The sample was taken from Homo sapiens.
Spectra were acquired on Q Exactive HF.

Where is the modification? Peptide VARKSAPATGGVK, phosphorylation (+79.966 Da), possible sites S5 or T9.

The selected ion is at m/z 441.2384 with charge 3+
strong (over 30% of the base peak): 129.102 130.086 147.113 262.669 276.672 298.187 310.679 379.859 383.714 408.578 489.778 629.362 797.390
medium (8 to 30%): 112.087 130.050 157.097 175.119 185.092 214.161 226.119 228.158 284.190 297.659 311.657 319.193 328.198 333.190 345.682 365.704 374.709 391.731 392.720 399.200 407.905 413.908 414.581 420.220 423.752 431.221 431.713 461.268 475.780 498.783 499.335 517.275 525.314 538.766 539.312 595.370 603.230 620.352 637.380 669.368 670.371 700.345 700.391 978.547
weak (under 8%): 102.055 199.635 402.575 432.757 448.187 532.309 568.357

Position of the modification: S5. Written out: VARKS(+79.97)APATGGVK. Compatible with b(5)++ at 311.657, b(8)++ at 431.221 and y(7)+ at 629.362: S5. Not compatible: T9.

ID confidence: 0.99
Assigned peaks:
y(1)+: 147.113
y(5)+: 461.268
y(6)+: 532.309
y(7)+: 629.362
b(4)++: 228.158
b(5)++: 311.657
b(8)++: 431.221
b(11)++: 538.766
y(1)-H2O+: 129.102
y(1)-NH3+: 130.086
b(5)-H3PO4++: 262.669
b(6)-H3PO4+: 595.370
b(6)-H3PO4++: 298.187
b(9)-H3PO4++: 432.757
b(11)-H3PO4+: 978.547
b(11)-H3PO4++: 489.778
b(12)-H3PO4++: 539.312
precursor-H3PO4+++: 408.578
imm R-NH3: 112.087